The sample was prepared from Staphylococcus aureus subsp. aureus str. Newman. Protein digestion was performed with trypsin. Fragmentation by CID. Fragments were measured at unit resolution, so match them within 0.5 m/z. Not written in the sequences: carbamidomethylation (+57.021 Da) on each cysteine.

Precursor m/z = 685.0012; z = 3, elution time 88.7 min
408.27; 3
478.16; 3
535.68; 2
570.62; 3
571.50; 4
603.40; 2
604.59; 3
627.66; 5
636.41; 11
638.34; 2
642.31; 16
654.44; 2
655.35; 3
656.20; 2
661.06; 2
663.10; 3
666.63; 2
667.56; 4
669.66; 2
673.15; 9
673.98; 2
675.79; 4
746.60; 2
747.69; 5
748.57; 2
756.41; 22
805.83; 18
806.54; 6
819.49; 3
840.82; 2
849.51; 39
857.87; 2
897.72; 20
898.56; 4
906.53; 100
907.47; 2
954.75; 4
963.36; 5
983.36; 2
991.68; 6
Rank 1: AGINSVQELADK[+8.0142]SEADMMK[+8.0142] (prob. 99%)
Mods: a heavy SILAC label on K12 and a heavy SILAC label on K19
Calculated monoisotopic mass: 2051.9838 Da
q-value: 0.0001
From protein: DNA-directed RNA polymerase subunit alpha (rpoA, A6QJ66)
Organism: Staphylococcus aureus
Order not fixed by the main ion series: G2-I3, Q7-L9, D11-K19
What each peak is: y9++ (535.68); y10++ (571.50); y13++ (756.41); y14++ (805.83); y15++ (849.51); y16++ (906.53); y18++ (991.68); y16-H2O++ (897.72); y17-H2O+++ (636.41); a7+ or y17+++ (642.31)